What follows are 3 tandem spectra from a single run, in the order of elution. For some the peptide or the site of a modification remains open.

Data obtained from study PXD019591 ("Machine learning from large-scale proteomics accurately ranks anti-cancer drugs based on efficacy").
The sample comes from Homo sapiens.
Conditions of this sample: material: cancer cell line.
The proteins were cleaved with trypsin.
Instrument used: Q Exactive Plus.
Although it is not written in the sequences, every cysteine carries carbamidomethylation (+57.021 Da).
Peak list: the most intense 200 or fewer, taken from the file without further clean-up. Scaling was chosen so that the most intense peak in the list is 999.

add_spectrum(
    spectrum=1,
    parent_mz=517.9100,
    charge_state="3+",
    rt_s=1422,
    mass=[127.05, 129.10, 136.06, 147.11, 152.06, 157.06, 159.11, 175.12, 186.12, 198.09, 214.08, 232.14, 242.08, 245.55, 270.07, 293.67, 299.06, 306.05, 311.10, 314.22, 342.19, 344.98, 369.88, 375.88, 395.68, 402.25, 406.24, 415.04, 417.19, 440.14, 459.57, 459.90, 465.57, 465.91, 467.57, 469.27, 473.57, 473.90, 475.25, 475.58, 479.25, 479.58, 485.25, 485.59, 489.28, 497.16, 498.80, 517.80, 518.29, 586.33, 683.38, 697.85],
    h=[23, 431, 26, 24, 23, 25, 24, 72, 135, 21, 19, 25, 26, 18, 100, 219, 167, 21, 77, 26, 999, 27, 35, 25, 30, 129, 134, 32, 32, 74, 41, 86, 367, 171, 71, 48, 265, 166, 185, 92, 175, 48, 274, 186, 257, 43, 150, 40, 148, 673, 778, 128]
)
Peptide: S[Phospho]SGDEGKKPPSGIGR - 55%; alternatively SS[Phospho]GDEGKKPPSGIGR - 45%
Matched peaks, assuming the first:
y1+: 175.12
y2+: 232.14
y4+: 402.25
y5+: 489.28
y6+: 586.33
y6++: 293.67
y7+: 683.38
y7++: 342.19
y8++: 406.24
y10++: 498.80
b2-H3PO4+: 157.06
b3-H3PO4+: 214.08
p-H3PO4+++: 485.25
int(GK): 186.12
int(GKK): 314.22
p-H3PO4+++ M+1: 485.59

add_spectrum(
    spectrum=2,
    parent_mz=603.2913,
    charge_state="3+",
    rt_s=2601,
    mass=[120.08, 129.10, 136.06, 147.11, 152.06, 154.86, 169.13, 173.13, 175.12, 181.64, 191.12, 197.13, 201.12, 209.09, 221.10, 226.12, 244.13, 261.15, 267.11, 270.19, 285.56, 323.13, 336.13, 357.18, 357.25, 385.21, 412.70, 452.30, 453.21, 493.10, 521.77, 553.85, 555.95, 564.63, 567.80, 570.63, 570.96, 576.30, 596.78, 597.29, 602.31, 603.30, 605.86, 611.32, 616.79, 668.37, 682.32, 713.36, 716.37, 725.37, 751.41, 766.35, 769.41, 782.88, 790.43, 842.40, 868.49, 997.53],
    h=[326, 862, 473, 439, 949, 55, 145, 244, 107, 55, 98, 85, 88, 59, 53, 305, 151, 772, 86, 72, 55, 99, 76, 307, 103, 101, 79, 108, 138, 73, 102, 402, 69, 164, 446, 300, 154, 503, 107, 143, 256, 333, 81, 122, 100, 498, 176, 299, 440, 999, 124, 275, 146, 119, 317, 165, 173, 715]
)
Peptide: LRLS[Phospho]TDTVEHSLDNK - 85%; alternatively LRLST[Phospho]DTVEHSLDNK - 15%
Matched peaks, assuming the first:
y1+: 147.11
y2+: 261.15
y5+: 576.30
y6+: 713.36
y6++: 357.18
y7+: 842.40
y9++: 521.77
b2+: 270.19
b6+: 766.35
b10++: 616.79
y1-H2O+: 129.10
y2-NH3+: 244.13
y7-H2O++: 412.70
b4-H3PO4+: 452.30
b6-H3PO4+: 668.37
b7-H3PO4+: 769.41
b7-H3PO4++: 385.21
b8-H3PO4+: 868.49
b9-H3PO4+: 997.53
b10-H3PO4++: 567.80
b11-H3PO4++: 611.32
b13-H3PO4++: 725.37
p-H3PO4+++: 570.63
p-H2O+++: 597.29
int(TV-CO): 173.13
int(TV): 201.12
int(EH): 267.11
int(VEHS): 453.21
p-H3PO4+++ M+1: 570.96

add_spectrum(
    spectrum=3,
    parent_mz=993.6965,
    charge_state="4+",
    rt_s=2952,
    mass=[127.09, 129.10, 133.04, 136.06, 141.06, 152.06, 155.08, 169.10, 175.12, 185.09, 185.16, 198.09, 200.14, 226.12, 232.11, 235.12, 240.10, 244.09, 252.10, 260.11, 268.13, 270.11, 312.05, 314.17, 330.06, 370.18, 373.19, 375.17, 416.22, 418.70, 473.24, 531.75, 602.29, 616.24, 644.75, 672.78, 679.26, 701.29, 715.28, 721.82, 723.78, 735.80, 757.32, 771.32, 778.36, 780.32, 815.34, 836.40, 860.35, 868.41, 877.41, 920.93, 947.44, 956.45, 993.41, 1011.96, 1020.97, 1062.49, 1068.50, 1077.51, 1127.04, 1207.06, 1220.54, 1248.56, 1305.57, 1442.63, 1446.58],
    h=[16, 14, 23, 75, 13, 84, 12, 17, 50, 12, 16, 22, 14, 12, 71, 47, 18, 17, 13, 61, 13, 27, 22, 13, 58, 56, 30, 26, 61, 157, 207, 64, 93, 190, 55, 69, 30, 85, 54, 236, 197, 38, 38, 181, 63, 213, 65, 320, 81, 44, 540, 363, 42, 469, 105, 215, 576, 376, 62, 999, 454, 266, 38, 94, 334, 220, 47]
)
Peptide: ASGPPGNEHLY[Phospho]ENLCVLEASPTLHGGEPEPHEGPGSR - 65%; alternatively AS[Phospho]GPPGNEHLYENLCVLEASPTLHGGEPEPHEGPGSR - 35%
Matched peaks, assuming the first:
y1+: 175.12
y4+: 416.22
y5+: 473.24
y6+: 602.29
y7++: 370.18
y8+: 836.40
y8++: 418.70
y10+: 1062.49
y10++: 531.75
y12+: 1248.56
y13+: 1305.57
y14+: 1442.63
y14++: 721.82
y15++: 778.36
y17++: 877.41
y18++: 920.93
y19++: 956.45
y20++: 1020.97
y21++: 1077.51
y22++: 1127.04
y23++: 1207.06
y33+++: 1220.54
b13++: 723.78
b14++: 780.32
y17-H2O++: 868.41
y20-H2O++: 1011.96
y21-H2O++: 1068.50
b2-H2O+: 141.06
b3-H2O+: 198.09
b14-H2O++: 771.32
int(GP-CO): 127.09
int(GP): 155.08
int(SP): 185.09
int(CV-CO): 232.11
int(PH): 235.12
int(NE): 244.09
int(CV): 260.11
int(LEA): 314.17
int(LCV): 373.19
immonium C(cam): 133.04